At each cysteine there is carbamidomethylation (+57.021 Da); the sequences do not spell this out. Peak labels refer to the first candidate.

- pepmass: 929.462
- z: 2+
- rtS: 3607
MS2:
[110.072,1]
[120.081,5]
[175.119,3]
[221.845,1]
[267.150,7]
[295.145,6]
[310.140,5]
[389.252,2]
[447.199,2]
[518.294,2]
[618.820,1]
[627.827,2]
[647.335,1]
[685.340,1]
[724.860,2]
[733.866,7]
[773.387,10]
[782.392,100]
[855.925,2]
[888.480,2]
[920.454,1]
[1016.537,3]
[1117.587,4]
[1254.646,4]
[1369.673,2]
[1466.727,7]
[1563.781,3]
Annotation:
- y1+, 175.119
- y3+, 389.252
- y4+, 518.294
- y5+, 647.335
- y7+, 888.480
- y8+, 1016.537
- y9+, 1117.587
- y10+, 1254.646
- y10++, 627.827
- y11+, 1369.673
- y11++, 685.340
- y12+, 1466.727
- y12++, 733.866
- y13+, 1563.781
- y13++, 782.392
- y14++, 855.925
- b2+, 295.145
- y10-H2O++, 618.820
- y12-H2O++, 724.860
- y13-H2O++, 773.387
- a2+, 267.150
- parent-H2O++, 920.454
- int PPD, 310.140
- int PPDH, 447.199
- imm H, 110.072
- imm F, 120.081
Candidate: FFPPDHTQLQEELTR
Probability correct: 99%
From protein: FERM, ARHGEF and pleckstrin domain-containing protein 1 (FARP1, Q9Y4F1)
Position in protein: 119-133
Organism: Homo sapiens
Stretches of unproven order: L9-Q10, L13-T14

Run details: Sample source (organism): Homo sapiens. The sample: material: kidney tissue; method: LC-MS/MS, Q Exactive HF. Peptides were generated by digestion with trypsin. MS/MS fragmentation: HCD.